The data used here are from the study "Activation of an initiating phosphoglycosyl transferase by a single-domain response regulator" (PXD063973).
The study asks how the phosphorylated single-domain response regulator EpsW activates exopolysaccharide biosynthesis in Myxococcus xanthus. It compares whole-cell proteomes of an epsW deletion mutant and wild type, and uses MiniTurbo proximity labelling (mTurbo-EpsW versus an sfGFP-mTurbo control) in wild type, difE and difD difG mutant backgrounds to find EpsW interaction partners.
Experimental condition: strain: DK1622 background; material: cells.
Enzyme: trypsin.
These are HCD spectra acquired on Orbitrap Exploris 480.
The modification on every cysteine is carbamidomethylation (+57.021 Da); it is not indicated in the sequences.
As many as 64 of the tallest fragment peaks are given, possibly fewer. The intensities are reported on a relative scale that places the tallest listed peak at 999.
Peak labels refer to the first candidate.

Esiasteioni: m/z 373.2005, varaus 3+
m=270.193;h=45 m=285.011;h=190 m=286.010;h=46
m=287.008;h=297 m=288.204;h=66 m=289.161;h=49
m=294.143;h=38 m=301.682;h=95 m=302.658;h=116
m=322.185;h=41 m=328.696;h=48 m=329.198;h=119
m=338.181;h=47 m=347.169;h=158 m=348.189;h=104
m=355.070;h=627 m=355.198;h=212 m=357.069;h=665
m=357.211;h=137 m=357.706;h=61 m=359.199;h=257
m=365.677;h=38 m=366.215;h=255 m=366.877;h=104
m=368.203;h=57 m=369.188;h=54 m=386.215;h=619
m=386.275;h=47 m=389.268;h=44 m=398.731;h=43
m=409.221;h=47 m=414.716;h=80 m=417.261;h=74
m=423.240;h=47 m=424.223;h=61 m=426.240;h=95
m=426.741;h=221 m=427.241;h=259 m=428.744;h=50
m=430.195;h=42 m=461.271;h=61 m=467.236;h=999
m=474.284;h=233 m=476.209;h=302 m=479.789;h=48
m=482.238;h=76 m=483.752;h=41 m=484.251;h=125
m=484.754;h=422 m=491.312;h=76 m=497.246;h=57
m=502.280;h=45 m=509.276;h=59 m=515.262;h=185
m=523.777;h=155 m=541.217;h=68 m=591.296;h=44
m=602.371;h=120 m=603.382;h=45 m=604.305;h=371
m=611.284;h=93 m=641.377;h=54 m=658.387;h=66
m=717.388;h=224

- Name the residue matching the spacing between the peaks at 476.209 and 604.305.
  Taking the difference yields 128.096, in agreement with lysine (K), residue mass 128.095.

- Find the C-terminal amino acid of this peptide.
  It is arginine (R).

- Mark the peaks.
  {"294.14": "y5-NH3++", "302.66": "y5++", "347.17": "y3", "359.20": "y6++", "386.22": "b7++", "414.72": "y7-H2O++", "430.20": "int. KEGD", "467.24": "y8++", "476.21": "y4", "515.26": "y9-NH3++", "523.78": "y9++", "604.31": "y5", "717.39": "y6"}

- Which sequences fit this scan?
  ALSEIKEGDR (0.99)

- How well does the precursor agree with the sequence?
  We calculate m/z 373.1998, so the error is +1.9 ppm.

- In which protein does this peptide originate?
  Ribosomal protein S1 family protein (MXAN_3559, Q1D6H1), residues 332 to 341.